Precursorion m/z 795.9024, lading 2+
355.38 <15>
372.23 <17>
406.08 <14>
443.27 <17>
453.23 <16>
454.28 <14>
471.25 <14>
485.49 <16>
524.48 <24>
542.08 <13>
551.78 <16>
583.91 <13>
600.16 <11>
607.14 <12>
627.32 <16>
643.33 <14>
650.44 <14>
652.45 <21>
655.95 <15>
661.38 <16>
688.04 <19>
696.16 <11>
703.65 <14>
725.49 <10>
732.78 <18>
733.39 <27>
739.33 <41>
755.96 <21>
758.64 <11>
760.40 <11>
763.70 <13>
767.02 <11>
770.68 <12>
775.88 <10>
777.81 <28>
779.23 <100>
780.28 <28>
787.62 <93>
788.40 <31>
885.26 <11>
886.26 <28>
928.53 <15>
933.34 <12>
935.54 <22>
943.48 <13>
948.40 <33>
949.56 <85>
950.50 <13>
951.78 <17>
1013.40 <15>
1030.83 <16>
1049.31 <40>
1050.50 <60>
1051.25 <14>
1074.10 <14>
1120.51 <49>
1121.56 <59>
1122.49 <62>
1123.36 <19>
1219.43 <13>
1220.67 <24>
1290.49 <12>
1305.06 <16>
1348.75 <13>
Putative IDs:
#1 SVNAVATPTSASVDGSK 90%
PTMs: none; Elemental formula: C65H111N19O27; Monoisotopic mass: 1589.7897 Da; Bond coverage: 7 of 16; Protein match: phosphopyruvate hydratase (KP509_08G051400, A0A8T2UCE3); Protein's organism: Ceratopteris richardii; Observed mass: 1589.790 Da; Peptide ends: one end was not made by the enzyme; Residues the ladder does not order: S1-N3, P8-S10, A11-V13, D14-K17
Fragment annotation: 372.23 -> b4; 406.08 -> y4; 443.27 -> a5; 453.23 -> b5-18; 471.25 -> b5; 542.08 -> b6; 643.33 -> b7; 928.53 -> b10; 948.40 -> y10; 1049.31 -> y11; 1120.51 -> y12; 1219.43 -> y13; 1290.49 -> y14

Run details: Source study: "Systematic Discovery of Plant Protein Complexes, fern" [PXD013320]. The sample derives from Ceratopteris richardii. Conditions of this sample: run type: fraction series; material: frond extract; extract: native extract, size exclusion chromatography. Digestion protease: trypsin. The mass spectrometer was Orbitrap Fusion. The fragment scans are low resolution (about ±0.5 m/z).